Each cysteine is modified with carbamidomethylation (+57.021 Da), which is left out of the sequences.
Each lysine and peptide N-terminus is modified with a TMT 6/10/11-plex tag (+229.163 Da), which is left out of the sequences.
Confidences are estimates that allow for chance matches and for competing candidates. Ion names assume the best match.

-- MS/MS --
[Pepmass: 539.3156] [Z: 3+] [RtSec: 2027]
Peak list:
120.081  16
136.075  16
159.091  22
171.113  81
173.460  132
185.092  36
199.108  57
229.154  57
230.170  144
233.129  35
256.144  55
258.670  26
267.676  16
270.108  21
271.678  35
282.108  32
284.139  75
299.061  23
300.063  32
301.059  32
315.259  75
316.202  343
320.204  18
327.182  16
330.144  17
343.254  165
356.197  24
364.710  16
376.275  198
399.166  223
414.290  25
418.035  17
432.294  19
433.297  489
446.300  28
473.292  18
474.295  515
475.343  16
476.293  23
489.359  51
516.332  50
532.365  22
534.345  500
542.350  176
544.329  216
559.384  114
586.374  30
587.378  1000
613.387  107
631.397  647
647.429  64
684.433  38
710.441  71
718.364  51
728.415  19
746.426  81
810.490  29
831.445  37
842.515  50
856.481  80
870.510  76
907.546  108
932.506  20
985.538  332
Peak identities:
* 159.09 = Imm-W
* 171.11 = internal PT-28
* 199.11 = internal PT
* 230.17 = tag ion
* 256.14 = internal PW-28
* 258.67 = y3-18(2+)
* 267.68 = y3(2+)
* 284.14 = internal PW
* 315.26 = a1
* 316.20 = y4(2+)
* 343.25 = b1
* 364.71 = y5-18(2+)
* 376.28 = y1
* 399.17 = internal PWD
* 433.30 = y2
* 446.30 = a2
* 474.30 = b2
* 516.33 = y3-18
* 534.35 = y3
* 559.38 = a3
* 587.38 = b3
* 613.39 = y4-18
* 631.40 = y4
* 684.43 = b4
* 728.42 = y5-18
* 746.43 = y5
* 842.52 = a5
* 870.51 = b5
* 932.51 = y6
* 985.54 = b6
Peptide matches:
1. IMLPWDPTGK: 99%
Modifications: only the fixed ones
Mass error: +2.5 ppm
Matched intensity: 78%
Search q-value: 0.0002
Measured neutral mass: 1614.925 Da
Stretches of unproven order: none

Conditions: The sample under study is from Homo sapiens. Recorded for this sample: material: sperm from semen; clinical group: normal. The sample was digested using trypsin. The instrument in this experiment was Orbitrap Fusion; ions were fragmented by HCD.